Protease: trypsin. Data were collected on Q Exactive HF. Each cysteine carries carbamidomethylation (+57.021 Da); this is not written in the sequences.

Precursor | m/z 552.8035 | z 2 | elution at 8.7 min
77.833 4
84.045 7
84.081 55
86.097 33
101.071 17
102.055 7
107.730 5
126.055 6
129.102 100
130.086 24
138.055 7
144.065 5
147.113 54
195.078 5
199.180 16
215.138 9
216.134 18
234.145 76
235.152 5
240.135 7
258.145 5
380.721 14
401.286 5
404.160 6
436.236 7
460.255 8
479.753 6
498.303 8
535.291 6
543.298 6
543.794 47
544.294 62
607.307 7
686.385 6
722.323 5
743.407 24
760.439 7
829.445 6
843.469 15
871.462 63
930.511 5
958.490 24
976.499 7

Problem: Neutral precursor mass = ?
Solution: The expression (m/z − 1.00728) × 2 evaluates to 1103.592 Da.

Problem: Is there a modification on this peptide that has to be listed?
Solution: No modification to report.

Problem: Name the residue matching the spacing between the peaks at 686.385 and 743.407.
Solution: The spacing of 57.022 matches glycine (G), whose residue mass is 57.021.

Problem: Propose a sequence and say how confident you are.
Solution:
* ILRDTSGQSK (prob. 99%)

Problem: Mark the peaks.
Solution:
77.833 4 ?
84.045 7 Q-NH3 immonium
84.081 55 K-NH3 immonium
86.097 33 L/I immonium
101.071 17 Q immonium
102.055 7 ?
107.730 5 ?
126.055 6 ?
129.102 100 y1-H2O+
130.086 24 y1-NH3+
138.055 7 ?
144.065 5 ?
147.113 54 y1+
195.078 5 ?
199.180 16 a2+
215.138 9 ?
216.134 18 y2-H2O+
234.145 76 y2+
235.152 5 ?
240.135 7 ?
258.145 5 ?
380.721 14 ?
401.286 5 ?
404.160 6 ?
436.236 7 b8++
460.255 8 ?
479.753 6 b9++
498.303 8 b4+
535.291 6 ?
543.298 6 ?
543.794 47 prec-H2O++
544.294 62 prec-NH3++
607.307 7 y6+
686.385 6 b6+
722.323 5 y7+
743.407 24 b7+
760.439 7 ?
829.445 6 ?
843.469 15 a8+
871.462 63 b8+
930.511 5 ?
958.490 24 b9+
976.499 7 ?

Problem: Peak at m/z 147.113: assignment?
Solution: The ion observed at m/z 147.113 is y1+. It represents the last residue (K), charge 1+.

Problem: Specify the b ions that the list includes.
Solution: b4, b6, b7, b8 and b9.